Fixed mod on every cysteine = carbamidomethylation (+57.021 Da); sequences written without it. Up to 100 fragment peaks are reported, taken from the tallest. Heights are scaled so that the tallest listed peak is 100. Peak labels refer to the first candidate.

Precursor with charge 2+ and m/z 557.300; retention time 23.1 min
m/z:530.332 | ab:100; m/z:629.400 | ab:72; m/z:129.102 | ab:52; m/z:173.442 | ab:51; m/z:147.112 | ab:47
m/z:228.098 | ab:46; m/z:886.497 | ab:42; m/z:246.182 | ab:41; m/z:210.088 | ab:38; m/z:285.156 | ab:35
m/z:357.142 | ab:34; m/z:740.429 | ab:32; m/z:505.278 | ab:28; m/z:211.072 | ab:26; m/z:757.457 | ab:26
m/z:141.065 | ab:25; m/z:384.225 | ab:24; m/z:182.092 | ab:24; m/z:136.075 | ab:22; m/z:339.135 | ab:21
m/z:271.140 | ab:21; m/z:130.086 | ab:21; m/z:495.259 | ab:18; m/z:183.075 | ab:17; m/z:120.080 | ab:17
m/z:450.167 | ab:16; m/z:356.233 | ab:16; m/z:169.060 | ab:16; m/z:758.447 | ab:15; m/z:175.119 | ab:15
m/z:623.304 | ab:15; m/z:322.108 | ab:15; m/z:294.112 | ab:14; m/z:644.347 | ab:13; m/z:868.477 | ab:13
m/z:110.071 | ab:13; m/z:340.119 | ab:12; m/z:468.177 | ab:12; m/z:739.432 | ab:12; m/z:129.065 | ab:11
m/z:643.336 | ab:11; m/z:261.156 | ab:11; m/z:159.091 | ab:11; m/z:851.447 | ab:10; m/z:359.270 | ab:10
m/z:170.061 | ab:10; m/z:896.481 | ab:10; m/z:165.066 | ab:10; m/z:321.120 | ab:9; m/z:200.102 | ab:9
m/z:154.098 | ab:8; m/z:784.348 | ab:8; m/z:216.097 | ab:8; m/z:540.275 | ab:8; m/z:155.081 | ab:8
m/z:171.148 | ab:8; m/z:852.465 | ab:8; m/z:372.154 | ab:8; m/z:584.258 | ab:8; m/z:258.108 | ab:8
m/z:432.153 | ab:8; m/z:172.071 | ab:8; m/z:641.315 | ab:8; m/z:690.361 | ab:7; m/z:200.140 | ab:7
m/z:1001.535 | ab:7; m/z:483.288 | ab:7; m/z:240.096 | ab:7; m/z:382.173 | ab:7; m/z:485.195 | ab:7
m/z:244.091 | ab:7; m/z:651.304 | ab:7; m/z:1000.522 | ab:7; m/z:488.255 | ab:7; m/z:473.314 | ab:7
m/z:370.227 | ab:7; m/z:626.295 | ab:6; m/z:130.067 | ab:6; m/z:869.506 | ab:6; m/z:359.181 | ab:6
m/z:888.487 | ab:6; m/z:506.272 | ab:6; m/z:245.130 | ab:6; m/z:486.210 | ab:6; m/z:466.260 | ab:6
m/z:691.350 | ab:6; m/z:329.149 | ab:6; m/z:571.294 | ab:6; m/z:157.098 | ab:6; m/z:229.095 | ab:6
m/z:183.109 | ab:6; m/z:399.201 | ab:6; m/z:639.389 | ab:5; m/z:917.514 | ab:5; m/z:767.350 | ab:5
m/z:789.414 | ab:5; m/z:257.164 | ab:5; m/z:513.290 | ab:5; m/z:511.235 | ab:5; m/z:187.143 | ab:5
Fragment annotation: y1 = 147.112, y2 = 246.182, y3 = 359.270, y4 = 473.314, y5 = 530.332, y6 = 629.400, y7 = 757.457, y8 = 886.497, b2 = 228.098, b3 = 357.142, b4 = 485.195, b5 = 584.258, y1-H2O = 129.102, y1-NH3 = 130.086, y7-NH3 = 740.429, y8-H2O = 868.477, b2-H2O = 210.088, b2-NH3 = 211.072, b3-H2O = 339.135, b3-NH3 = 340.119, b4-NH3 = 468.177, a2 = 200.102, a3 = 329.149, VG internal = 157.098, GN internal = 172.071, NE-CO internal = 216.097, NE internal = 244.091, EQ internal = 258.108, VGN internal = 271.140, QVG internal = 285.156, NEQ internal = 372.154, VGNI internal = 384.225, QVGN internal = 399.201
Putative peptide: (ac)-ANEQVGNIVK - 45%

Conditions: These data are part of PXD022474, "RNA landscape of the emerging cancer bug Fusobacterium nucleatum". The sample was prepared from Fusobacterium nucleatum subsp. nucleatum ATCC 23726. Experimental condition: strain: ATCC 23726. The protease used was trypsin. Data were collected with HCD fragmentation on Orbitrap Fusion.